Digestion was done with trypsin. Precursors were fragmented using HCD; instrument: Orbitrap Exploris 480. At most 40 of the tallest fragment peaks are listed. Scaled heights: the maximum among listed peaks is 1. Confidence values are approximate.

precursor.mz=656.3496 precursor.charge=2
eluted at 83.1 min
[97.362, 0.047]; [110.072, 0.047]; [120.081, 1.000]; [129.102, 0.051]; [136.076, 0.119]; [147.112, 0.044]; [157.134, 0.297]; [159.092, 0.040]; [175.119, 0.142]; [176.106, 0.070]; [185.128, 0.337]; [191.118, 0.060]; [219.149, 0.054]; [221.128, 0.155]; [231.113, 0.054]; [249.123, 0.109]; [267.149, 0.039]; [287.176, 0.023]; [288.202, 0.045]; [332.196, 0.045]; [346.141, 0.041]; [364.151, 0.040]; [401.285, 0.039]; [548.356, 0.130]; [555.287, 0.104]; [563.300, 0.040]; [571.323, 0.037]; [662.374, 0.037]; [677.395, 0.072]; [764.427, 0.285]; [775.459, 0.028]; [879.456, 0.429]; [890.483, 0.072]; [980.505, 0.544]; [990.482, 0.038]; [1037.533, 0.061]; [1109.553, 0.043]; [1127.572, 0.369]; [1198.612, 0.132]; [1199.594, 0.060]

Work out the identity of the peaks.
y(1) +R: 175.119
y(2) +L: 288.202
y(3) +L: 401.285
y(4) +F: 548.356
y(5) +E: 677.395
y(6) +S: 764.427
y(7) +D: 879.456
y(8) +T: 980.505
y(9) +F: 1127.572
y(10) +A: 1198.612
b(2) +LA: 185.128
b(3) +F: 332.196
y(9)-H2O: 1109.553
y(9)-H2O++: 555.287
a(2): 157.134
int(FT-CO): 221.128
int(FT-H2O): 231.113
int(FT): 249.123
int(FTD-H2O): 346.141
int(FTD): 364.151
imm F: 120.081

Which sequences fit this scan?
#1 LAFTDSEFLLR: 0.99

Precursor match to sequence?
Calc. m/z 656.3508, error -1.8 ppm.

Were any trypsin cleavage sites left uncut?
The peptide contains none.

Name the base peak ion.
The peak at m/z 120.081 belongs to imm F, i.e. the immonium ion of phenylalanine.